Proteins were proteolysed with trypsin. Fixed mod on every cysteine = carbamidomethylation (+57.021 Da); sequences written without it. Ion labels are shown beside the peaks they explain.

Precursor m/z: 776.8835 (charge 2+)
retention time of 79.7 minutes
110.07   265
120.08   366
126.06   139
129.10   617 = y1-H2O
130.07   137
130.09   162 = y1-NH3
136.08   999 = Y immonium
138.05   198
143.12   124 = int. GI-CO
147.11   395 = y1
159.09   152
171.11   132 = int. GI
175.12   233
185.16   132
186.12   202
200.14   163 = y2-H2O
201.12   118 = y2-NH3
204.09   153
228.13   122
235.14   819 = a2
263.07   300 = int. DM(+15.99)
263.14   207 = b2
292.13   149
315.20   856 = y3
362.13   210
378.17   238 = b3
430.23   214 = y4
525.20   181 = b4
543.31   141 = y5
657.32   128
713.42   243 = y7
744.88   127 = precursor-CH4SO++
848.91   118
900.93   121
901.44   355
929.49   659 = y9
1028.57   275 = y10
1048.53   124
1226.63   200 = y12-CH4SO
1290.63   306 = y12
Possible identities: {"YVDM(+15.99)VSEGILDPAK": "confident, 99%"}
Modified residues: oxidation on M4
Matched intensity: 69%
Bonds covered: 9 of 13
Precursor neutral mass: 1551.752 Da